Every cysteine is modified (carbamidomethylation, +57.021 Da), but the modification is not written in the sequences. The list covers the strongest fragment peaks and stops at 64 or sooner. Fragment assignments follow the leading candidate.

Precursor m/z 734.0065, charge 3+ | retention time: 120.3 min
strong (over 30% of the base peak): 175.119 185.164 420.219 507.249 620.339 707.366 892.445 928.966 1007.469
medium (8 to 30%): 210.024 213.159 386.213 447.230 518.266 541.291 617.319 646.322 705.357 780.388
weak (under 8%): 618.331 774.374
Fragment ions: 175.119 y1 +R; 420.219 y4 +GST; 507.249 y5 +S; 620.339 y6 +L; 707.366 y7 +S; 892.445 y9 +GQ; 1007.469 y10 +D
Proposed peptides:
1) SSSEQAQASGFIDGQSLSGSTR	probable, 90%
Modified residues: none; Precursor error: -2.9 ppm; Matched intensity: 63%; Bond coverage: 7 of 21; Precursor neutral mass: 2198.998 Da; Order not shown by the fragments: S1-I12, G14-Q15, G19-T21

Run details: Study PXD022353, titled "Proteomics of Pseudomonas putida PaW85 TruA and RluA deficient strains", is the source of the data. Origin (species): Pseudomonas putida KT2440. Sample conditions: strain: PaW85 (KT2440 isogenic); material: whole cells; genotype: wild type; medium: M9 glucose + casamino acids; time: mid-log phase. Protein digestion was performed with trypsin. Instrument of acquisition: LTQ Orbitrap XL.